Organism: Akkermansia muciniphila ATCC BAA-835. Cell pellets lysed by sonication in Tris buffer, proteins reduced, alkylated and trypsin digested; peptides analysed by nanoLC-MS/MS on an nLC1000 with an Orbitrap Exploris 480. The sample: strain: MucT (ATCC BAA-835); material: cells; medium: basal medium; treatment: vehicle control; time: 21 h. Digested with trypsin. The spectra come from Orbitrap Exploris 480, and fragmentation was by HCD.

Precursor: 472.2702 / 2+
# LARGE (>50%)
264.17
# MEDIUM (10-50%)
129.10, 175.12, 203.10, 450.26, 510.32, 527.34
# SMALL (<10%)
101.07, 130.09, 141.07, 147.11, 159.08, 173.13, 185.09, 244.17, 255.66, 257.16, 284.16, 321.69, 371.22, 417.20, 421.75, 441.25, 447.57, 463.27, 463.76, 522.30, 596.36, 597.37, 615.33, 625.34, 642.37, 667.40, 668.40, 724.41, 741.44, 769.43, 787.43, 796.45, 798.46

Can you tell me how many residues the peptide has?
The peptide is 8 residues long.

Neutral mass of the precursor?
942.526 Da, which is the difference m/z − 1.00728 multiplied by 2.

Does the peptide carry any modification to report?
No modifications to list.

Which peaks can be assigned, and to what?
y1 +R 175.12, y4 +PVR 527.34, y4 2+ 264.17, y5 +D 642.37, y5 2+ 321.69, y6 +V 741.44, y6 2+ 371.22, y7 2+ +T 421.75, b2 +TT 203.10, b4 +VD 417.20, b7 +PVR 769.43, y4-NH3 510.32, y4-NH3 2+ 255.66, y5-NH3 625.34, y6-NH3 724.41, b2-H2O 185.09, b3-H2O 284.16, precursor-H2O 2+ 463.27

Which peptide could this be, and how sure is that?
TTVDPVRR [0.99]

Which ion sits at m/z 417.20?
The signal at m/z 417.20 corresponds to b4, namely the first 4 residues (TTVD), charge 1+.

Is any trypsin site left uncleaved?
Yes: after R7 (1 in all).

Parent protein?
Uncharacterized protein (Amuc_1910, B2UNK8), residues 332 to 339.

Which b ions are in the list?
b2, b4 and b7.